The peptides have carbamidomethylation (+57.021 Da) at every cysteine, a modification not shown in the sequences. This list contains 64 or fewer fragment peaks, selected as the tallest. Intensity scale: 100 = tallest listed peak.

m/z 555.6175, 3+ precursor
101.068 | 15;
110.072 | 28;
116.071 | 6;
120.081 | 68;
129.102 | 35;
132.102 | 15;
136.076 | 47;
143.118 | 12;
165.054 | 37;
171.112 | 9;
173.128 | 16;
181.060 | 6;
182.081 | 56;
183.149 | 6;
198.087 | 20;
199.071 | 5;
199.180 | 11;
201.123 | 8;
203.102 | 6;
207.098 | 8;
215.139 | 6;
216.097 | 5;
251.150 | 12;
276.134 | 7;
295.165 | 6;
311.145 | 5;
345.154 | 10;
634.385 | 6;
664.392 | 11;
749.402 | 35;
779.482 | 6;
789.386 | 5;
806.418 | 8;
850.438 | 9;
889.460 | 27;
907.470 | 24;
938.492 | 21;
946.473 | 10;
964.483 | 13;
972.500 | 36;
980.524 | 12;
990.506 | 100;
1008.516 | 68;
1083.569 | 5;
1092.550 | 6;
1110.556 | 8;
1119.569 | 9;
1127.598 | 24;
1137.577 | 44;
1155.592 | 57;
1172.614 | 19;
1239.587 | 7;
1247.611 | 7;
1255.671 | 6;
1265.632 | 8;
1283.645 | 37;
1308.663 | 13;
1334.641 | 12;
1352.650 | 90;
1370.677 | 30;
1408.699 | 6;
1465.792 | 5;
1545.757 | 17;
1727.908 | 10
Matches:
- LHRQVDGTTFQSIY	very high, 99%
Mods: none; Elemental formula: C74H113N21O23; Monoisotopic mass: 1663.8318 Da; Precursor error: -0.7 ppm; Cleavages seen: 9 of 13; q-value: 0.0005; Source protein: Large ribosomal subunit protein mL62 (Mrpl58, Q8R035); Organism: Mus musculus; Observed mass: 1663.831 Da; Order not fixed by the main ion series: L1-H2, R3-D6
Ion assignments: y1 (182.081), y2 (295.165), b2 (251.150), b6 (749.402), b7 (806.418), b8 (907.470), b9 (1008.516), b10 (1155.592), b11 (1283.645), b12 (1370.677), b8-H2O (889.460), b9-H2O (990.506), b10-H2O (1137.577), b11-H2O (1265.632), b12-H2O (1352.650), a9 (980.524), a10 (1127.598), internal SI-CO (173.128), internal QS-H2O (198.087), internal SI (201.123), internal TT (203.102), internal QS (216.097), internal FQ (276.134), imm. H (110.072), imm. F (120.081), imm. Y (136.076)

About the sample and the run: Sampled organism(s): Mus musculus. The peptides under study were measured in the absence of a protease digestion step. The peptides were measured on Q Exactive.